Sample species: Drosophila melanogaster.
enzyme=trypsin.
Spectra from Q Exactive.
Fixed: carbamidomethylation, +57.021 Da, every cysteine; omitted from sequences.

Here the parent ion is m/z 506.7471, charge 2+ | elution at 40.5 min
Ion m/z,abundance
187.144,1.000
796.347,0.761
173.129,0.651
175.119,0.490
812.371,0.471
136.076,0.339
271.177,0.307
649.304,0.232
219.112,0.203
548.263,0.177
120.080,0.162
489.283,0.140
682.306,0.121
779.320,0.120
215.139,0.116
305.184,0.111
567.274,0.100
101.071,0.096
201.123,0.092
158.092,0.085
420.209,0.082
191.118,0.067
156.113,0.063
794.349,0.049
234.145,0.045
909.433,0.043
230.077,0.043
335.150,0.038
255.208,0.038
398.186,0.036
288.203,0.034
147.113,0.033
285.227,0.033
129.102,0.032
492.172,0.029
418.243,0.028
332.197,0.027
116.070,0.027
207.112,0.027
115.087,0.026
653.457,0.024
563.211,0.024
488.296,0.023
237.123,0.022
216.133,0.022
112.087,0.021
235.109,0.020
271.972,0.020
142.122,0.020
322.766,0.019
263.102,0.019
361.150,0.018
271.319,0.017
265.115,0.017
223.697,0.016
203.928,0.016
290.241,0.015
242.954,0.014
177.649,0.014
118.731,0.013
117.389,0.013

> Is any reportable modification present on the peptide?
No, none to report.

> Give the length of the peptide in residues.
It has 8 residues.

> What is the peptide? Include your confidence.
SIYTNVCR
Certainty: firm, 98%
Runners-up: none

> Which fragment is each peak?
173.129 [a2], 175.119 [y1], 812.371 [y6], 136.076 [immonium Y], 649.304 [y5], 548.263 [y4], 201.123 [b2], 158.092 [y1-NH3], 335.150 [y2], 112.087 [immonium R-NH3]
Likely interfering peptide: TLNDFDASK, charge 2, m/z 505.74; its peaks: 147.113 [y1], 215.139 [b2], 234.145 [y2], 305.184 [y3], 420.209 [y4], 567.274 [y5], 682.306 [y6], 796.347 [y7], 909.433 [y8]